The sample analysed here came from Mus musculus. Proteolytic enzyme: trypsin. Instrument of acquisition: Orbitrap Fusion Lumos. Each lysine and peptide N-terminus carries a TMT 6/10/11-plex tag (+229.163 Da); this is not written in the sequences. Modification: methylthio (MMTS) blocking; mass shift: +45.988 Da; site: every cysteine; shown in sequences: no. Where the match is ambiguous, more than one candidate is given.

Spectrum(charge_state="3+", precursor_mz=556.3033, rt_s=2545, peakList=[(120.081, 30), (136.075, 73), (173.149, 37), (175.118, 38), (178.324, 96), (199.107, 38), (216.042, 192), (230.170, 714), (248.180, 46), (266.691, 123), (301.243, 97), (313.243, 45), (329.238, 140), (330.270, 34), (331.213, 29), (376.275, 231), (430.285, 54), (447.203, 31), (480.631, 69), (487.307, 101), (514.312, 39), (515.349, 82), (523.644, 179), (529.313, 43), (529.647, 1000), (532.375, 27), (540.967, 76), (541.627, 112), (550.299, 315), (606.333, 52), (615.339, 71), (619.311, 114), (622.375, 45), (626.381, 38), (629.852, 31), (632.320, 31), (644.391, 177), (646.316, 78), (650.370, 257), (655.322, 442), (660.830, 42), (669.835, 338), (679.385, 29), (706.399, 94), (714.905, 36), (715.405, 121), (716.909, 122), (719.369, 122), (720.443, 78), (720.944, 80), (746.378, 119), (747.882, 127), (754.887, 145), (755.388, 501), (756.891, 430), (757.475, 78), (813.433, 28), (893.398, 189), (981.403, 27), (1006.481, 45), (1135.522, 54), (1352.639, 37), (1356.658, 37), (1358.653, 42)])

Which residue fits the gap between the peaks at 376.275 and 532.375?
Peak-to-peak difference 156.100; matches arginine (R), residue mass 156.101.

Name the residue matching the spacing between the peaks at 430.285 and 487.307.
Spacing 57.022 -> glycine (G), residue mass 57.021.

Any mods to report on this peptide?
Yes, the following: phosphorylation on Y5.

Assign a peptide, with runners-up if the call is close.
VTGYY[+79.9663]IERK
Assignment confidence: 98%

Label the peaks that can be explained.
136.075 immonium Y | 216.042 immonium Y(ph) | 230.170 cleaved tag | 266.691 y2^2+ | 301.243 a1 | 329.238 b1 | 331.213 y3^2+ | 376.275 y1 | 430.285 b2 | 487.307 b3 | 515.349 y2-NH3 | 523.644 precursor-H3PO4^3+ | 532.375 y2 | 550.299 precursor-H2O^3+ | 619.311 y7^2+ | 622.375 a4 | 644.391 y3-NH3 | 646.316 b8^2+ | 650.370 b4 | 660.830 y8-H2O^2+ | 669.835 y8^2+ | 757.475 y4-NH3 | 893.398 b5 | 1006.481 b6 | 1135.522 b7

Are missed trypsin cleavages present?
The missed-cleavage count is 1, with no cut after R8.

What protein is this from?
Titin (Ttn, A2ASS6), residues 32150 to 32158.

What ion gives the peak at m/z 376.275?
Peak m/z 376.275 -> y1: the last residue (K), charge 1+.